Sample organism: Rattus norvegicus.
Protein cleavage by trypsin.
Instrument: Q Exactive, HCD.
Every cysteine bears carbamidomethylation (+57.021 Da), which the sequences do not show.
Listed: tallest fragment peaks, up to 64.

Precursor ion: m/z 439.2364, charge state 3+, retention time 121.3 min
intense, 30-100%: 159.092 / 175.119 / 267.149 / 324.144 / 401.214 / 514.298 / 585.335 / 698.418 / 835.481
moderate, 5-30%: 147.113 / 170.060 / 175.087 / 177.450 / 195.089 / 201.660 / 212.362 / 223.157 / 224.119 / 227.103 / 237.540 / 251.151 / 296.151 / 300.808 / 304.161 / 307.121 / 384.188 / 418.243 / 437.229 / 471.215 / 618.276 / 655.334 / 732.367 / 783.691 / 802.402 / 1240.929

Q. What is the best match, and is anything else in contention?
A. {"FFWHLALPER": "firm"}

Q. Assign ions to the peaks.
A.
698.418 → y6+
585.335 → y5+
401.214 → y3+
175.119 → y1+
324.144 → internal WH
267.149 → a2+
835.481 → y7+
514.298 → y4+
159.092 → imm W
471.215 → internal FWH
251.151 → internal HL
296.151 → internal WH-CO
223.157 → internal HL-CO
384.188 → y3-NH3+
227.103 → internal PE
304.161 → y2+
802.402 → b6+
418.243 → y7++
618.276 → b4+
437.229 → internal WHL

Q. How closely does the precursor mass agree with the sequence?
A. 0.0 ppm, based on a calculated m/z of 439.2364.

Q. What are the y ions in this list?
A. y1, y2, y3, y4, y5, y6 and y7.

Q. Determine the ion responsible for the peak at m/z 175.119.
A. m/z 175.119, ion y1+, the last residue (R), charge 1+.

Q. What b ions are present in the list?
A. b4 and b6.